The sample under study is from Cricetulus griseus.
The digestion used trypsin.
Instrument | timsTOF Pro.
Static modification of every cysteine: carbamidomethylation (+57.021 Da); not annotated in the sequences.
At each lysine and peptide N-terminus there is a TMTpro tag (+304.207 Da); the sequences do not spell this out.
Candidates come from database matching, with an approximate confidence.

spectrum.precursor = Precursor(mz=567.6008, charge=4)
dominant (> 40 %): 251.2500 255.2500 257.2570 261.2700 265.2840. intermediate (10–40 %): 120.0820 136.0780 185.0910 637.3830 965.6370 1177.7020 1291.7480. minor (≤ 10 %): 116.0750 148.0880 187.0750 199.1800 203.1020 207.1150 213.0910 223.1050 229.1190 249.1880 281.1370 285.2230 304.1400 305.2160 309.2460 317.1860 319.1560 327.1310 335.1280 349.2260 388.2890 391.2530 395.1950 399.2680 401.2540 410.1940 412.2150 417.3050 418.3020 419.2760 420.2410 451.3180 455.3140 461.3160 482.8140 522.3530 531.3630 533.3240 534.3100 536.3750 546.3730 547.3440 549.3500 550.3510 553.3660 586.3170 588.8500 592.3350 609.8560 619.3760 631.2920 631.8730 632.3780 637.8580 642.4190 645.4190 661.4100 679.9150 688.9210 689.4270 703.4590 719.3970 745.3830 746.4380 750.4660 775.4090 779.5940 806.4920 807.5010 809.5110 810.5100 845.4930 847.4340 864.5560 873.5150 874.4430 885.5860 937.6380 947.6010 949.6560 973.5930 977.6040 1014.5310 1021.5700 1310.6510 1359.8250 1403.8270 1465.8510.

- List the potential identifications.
  #1 DIKPDNLLLDAK (very strong)

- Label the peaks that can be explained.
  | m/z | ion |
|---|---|
| 305.2160 | tag ion |
| 420.2410 | b1 |
| 451.3180 | y1 |
| 522.3530 | y2 |
| 533.3240 | b2 |
| 619.3760 | y3-H2O |
| 637.3830 | y3 |
| 637.8580 | b6-NH3²⁺ |
| 750.4660 | y4 |
| 873.5150 | b10²⁺ |
| 937.6380 | a3 |
| 1177.7020 | b5 |
| 1291.7480 | b6 |

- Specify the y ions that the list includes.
  y1, y2, y3 and y4.

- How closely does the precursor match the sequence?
  We calculate m/z 567.6002, so the error is +1.0 ppm.